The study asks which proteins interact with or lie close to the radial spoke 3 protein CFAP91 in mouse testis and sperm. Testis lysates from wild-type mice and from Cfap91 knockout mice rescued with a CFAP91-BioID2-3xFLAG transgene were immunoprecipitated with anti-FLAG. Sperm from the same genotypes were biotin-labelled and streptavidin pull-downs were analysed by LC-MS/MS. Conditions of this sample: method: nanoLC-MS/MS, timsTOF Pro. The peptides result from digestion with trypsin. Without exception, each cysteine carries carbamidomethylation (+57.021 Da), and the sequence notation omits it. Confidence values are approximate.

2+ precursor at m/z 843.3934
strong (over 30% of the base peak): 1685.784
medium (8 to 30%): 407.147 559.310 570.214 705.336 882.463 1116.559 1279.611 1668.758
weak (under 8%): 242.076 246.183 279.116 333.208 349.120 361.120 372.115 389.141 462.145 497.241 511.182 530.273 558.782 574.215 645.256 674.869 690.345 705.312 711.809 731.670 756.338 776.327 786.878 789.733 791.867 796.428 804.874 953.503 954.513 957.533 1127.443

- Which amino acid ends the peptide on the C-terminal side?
  Lysine, i.e. K.

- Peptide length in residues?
  14 residues.

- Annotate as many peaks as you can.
  246.18 y2, 333.21 y3, 559.31 y5, 882.46 y8, 953.50 y9, 1116.56 y10, 558.78 y10++, 1279.61 y11, 407.15 b3, 570.21 b4, 389.14 b3-H2O, 711.81 b12-H2O++, 954.51 y9 13C

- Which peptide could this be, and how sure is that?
  NYEYYASHVPESVK
Match probability: 0.99

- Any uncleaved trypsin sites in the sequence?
  It has none.

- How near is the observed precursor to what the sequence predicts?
  Calculated m/z: 843.3939; error: -0.6 ppm.

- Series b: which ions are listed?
  b3 and b4.